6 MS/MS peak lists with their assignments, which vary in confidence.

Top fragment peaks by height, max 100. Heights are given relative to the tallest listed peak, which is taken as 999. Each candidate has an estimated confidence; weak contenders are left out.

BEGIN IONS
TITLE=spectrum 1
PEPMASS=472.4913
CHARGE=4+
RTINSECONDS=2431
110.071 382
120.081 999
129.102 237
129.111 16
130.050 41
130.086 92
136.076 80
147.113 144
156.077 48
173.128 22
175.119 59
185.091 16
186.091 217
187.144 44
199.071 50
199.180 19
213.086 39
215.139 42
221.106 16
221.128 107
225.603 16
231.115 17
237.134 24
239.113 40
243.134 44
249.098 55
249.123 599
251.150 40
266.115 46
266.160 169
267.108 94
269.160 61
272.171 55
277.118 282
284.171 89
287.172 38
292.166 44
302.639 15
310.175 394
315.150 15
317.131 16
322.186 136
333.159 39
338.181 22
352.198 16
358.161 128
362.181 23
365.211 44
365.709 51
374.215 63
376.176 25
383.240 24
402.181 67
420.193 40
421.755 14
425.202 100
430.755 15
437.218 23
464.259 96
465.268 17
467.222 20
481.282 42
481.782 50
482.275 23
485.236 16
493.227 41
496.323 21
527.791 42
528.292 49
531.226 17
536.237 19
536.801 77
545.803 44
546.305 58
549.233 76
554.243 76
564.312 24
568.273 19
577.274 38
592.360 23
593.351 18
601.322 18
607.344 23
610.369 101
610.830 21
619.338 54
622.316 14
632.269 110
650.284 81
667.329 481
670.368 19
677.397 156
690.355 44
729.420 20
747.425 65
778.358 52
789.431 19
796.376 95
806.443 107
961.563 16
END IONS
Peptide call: KGM[Oxidation]SETFETLHNLVHK (near certain)
Modifications: oxidation on M3; Protein's organism: Homo sapiens; Residues whose order the peaks leave open: K1-M3
What each peak is: {"110.071": "imm. H", "120.081": "imm. F", "129.102": "y1-H2O", "130.086": "y1-NH3", "147.113": "y1", "266.115": "b5-H2O 2+", "266.160": "y2-H2O", "269.160": "b3-CH4SO", "284.171": "y2", "315.150": "b3-H2O", "317.131": "b6-NH3 2+", "333.159": "b3", "352.198": "int(TLH)", "374.215": "y6 2+", "383.240": "y3", "402.181": "b4-H2O", "420.193": "b4", "430.755": "y7 2+", "464.259": "int(HNLV)", "481.282": "y8 2+", "481.782": "y8 2+ isotope", "485.236": "b5-CH4SO", "496.323": "y4", "531.226": "b5-H2O", "536.801": "y9-H2O 2+", "545.803": "y9 2+", "546.305": "y9 2+ isotope", "549.233": "b5", "610.369": "y5", "610.830": "y10-NH3 2+", "619.338": "y10 2+", "632.269": "b6-H2O", "650.284": "b6", "747.425": "y6", "961.563": "y8"}

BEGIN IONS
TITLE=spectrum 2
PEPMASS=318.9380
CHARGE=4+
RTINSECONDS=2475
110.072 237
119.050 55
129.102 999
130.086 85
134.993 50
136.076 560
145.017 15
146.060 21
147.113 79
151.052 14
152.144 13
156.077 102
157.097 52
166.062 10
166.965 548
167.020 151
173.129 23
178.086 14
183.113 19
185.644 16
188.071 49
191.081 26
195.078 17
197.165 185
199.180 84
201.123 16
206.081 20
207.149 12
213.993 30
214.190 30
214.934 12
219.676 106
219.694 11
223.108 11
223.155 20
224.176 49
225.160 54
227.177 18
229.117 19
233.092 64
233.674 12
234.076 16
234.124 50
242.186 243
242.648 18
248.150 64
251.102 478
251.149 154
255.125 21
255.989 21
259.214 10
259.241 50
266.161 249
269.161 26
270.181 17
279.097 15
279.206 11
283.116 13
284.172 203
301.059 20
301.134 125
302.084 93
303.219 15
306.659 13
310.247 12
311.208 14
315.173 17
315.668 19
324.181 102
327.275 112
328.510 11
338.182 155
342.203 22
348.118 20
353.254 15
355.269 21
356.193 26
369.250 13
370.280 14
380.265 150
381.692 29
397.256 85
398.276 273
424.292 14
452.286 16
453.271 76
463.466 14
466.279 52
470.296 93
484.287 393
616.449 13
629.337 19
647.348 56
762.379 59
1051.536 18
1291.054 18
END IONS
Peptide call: KRLLDYSLHK (likely); KLRLDYSLHK (long shot)
These differ by one swap of neighbours.
What each peak is (best match): {"110.072": "imm. H", "129.102": "y1-H2O", "130.086": "y1-NH3", "136.076": "imm. Y", "147.113": "y1", "242.648": "y4 2+", "266.161": "y2-H2O", "284.172": "y2", "315.173": "y5-H2O 2+", "315.668": "y5-NH3 2+", "324.181": "y5 2+", "338.182": "int(SLH)", "342.203": "int(LLD)", "381.692": "y6 2+", "397.256": "y3", "466.279": "y4-H2O", "484.287": "y4", "629.337": "y5-H2O", "647.348": "y5", "762.379": "y6"}

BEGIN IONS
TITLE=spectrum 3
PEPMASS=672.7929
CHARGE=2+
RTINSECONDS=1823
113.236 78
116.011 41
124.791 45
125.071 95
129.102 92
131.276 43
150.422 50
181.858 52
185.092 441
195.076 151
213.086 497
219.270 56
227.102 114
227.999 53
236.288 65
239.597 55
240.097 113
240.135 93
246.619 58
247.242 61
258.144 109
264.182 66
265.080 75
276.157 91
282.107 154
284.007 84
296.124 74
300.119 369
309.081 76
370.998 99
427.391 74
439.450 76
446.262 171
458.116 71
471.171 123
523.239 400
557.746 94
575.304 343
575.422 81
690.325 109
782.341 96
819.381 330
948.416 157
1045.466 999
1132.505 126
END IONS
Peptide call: DPSPEEDEGIQ[Deamidated]K (near certain)
Modifications: deamidation on Q11; Protein's organism: Homo sapiens; Residues whose order the peaks leave open: D1-P2, G9-I10, Q11-K12
What each peak is: {"129.102": "y1-H2O", "185.092": "a2", "195.076": "b2-H2O", "213.086": "b2", "227.102": "int(PE)", "258.144": "y2-H2O", "276.157": "y2", "282.107": "b3-H2O", "300.119": "b3", "446.262": "y4", "471.171": "int(PEED)", "523.239": "y9 2+", "557.746": "y10-H2O 2+", "575.304": "y5", "690.325": "y6", "819.381": "y7", "948.416": "y8", "1045.466": "y9", "1132.505": "y10"}

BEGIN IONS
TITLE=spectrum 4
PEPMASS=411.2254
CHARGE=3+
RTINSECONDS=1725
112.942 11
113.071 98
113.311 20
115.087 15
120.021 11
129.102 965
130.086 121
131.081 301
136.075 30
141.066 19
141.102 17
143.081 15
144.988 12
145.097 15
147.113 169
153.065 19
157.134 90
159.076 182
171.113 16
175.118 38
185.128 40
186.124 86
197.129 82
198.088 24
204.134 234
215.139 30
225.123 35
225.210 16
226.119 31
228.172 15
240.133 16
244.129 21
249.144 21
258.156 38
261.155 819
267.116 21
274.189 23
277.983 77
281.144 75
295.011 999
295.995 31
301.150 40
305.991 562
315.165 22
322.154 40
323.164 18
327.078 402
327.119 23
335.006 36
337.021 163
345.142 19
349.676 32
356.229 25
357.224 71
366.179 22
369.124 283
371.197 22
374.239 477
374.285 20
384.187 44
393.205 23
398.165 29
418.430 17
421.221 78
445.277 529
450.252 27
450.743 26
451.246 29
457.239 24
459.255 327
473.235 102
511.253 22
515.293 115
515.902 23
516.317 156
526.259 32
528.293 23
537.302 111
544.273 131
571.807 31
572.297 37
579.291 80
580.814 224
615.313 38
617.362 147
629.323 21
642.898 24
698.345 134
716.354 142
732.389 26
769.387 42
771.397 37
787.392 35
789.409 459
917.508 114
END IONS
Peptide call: [Acetyl]-SGKKGDTAALGGK (near certain)
Modifications: acetylation on the N-terminus; Protein's organism: Homo sapiens; Residues whose order the peaks leave open: S1-K3
What each peak is: {"115.087": "int(AA-CO)", "129.102": "y1-H2O", "130.086": "y1-NH3", "131.081": "y3 2+", "143.081": "int(AA)", "147.113": "y1", "157.134": "int(AL-CO)", "159.076": "a2", "171.113": "int(LG)", "185.128": "int(AL)", "186.124": "y2-H2O", "204.134": "y2", "244.129": "y3-NH3", "261.155": "y3", "301.150": "int(KGD)", "315.165": "b3", "345.142": "int(GDTA)", "349.676": "b7-H2O 2+", "356.229": "y4-H2O", "374.239": "y4", "445.277": "y5", "450.252": "y10-H2O 2+", "450.743": "y10-NH3 2+", "451.246": "y10-NH3 2+ isotope", "459.255": "y10 2+", "516.317": "y6", "615.313": "b6", "617.362": "y7", "698.345": "b7-H2O", "716.354": "b7", "732.389": "y8", "769.387": "b8-H2O", "771.397": "y9-H2O", "787.392": "b8", "789.409": "y9", "917.508": "y10"}

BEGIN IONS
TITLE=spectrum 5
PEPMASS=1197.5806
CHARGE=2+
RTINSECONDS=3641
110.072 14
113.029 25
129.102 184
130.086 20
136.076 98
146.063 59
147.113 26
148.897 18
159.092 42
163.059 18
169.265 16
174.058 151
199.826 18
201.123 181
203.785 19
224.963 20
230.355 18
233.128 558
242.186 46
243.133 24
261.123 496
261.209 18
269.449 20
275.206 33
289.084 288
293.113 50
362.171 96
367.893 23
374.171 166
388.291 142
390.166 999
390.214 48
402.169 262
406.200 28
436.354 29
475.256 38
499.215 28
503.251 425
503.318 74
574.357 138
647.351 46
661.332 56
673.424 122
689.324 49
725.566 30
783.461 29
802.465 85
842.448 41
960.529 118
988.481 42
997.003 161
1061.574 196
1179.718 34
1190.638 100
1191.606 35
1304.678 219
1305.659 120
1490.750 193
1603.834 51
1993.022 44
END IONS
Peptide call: [Acetyl]-MDIPYELWNETSAEVADLKK (near certain)
Modifications: acetylation on the N-terminus; Protein's organism: Homo sapiens; Residues whose order the peaks leave open: Y5-E6, S12-A13
What each peak is: {"129.102": "y1-H2O", "130.086": "y1-NH3", "136.076": "imm. Y", "146.063": "a1", "147.113": "y1", "159.092": "imm. W", "174.058": "b1", "233.128": "int(PY-CO)", "242.186": "int(LK)", "243.133": "int(EL)", "261.123": "int(PY)", "275.206": "y2", "289.084": "b2", "293.113": "int(YE)", "374.171": "a3", "388.291": "y3", "390.166": "int(PYE)", "402.169": "b3", "406.200": "int(YEL)", "499.215": "b4", "503.251": "int(IPYE)", "503.318": "y4", "574.357": "y5", "673.424": "y6", "689.324": "int(PYELW)", "802.465": "y7", "960.529": "y9", "988.481": "y17-NH3 2+", "997.003": "y17 2+", "1061.574": "y10", "1190.638": "y11", "1304.678": "y12", "1490.750": "y13", "1603.834": "y14", "1993.022": "y17"}

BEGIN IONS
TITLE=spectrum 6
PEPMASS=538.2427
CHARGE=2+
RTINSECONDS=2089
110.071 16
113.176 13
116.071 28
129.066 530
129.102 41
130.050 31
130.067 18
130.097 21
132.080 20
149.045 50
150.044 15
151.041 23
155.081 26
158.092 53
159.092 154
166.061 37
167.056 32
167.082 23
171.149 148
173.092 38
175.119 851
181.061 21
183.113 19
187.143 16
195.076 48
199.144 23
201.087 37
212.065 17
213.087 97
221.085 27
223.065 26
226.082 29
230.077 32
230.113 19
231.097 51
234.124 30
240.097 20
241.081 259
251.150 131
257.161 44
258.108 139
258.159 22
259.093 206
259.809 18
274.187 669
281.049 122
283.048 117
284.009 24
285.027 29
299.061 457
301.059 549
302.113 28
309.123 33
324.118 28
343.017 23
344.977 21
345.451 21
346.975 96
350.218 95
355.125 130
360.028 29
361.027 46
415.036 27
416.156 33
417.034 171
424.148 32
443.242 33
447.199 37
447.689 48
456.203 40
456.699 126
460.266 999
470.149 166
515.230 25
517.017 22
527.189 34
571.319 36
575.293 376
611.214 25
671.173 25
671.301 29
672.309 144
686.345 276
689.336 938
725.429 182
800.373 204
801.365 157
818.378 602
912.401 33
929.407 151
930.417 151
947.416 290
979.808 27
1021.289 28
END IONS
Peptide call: GAEENDWVR (near certain)
Modifications: none; Protein's organism: Homo sapiens; Residues whose order the peaks leave open: G1-A2
What each peak is: {"129.066": "b2", "158.092": "y1-NH3", "159.092": "imm. W", "173.092": "int(AE-CO)", "175.119": "y1", "201.087": "int(AE)", "230.077": "int(ND)", "230.113": "a3", "231.097": "int(EE-CO)", "240.097": "b3-H2O", "241.081": "int(EE-H2O)", "257.161": "y2-NH3", "258.108": "b3", "259.093": "int(EE)", "274.187": "y2", "302.113": "int(DW)", "416.156": "int(NDW)", "443.242": "y3-NH3", "460.266": "y3", "575.293": "y4", "672.309": "y5-NH3", "689.336": "y5", "800.373": "y6-H2O", "818.378": "y6", "929.407": "y7-H2O", "930.417": "y7-H2O isotope", "947.416": "y7"}

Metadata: The sample analysed here came from Homo sapiens. Spectra were acquired by HCD fragmentation.